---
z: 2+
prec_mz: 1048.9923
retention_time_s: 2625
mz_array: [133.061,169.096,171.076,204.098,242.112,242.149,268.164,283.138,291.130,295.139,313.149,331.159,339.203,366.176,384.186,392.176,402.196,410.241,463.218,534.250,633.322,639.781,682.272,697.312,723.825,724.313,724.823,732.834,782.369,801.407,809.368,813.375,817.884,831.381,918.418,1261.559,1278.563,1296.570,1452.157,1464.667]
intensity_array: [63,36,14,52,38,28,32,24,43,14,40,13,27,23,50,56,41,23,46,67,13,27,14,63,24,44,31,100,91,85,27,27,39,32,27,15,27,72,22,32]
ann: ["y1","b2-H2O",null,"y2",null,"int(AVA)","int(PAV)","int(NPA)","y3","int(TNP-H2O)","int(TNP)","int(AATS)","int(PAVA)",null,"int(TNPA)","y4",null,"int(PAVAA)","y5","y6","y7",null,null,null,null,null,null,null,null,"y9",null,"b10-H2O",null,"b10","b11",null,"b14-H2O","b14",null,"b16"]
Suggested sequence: VSAGN[+0.9840]GGSSLSYTNPAVAATSAN
Reliability: 0.90
Calculated monoisotopic mass: 2095.9658 Da; Precursor error: +2.0 ppm; Matched intensity: 60%; Bond coverage: 10 of 22; Measured neutral mass: 2095.970 Da

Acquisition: The sample is from Homo sapiens. Fragmentation was done with HCD.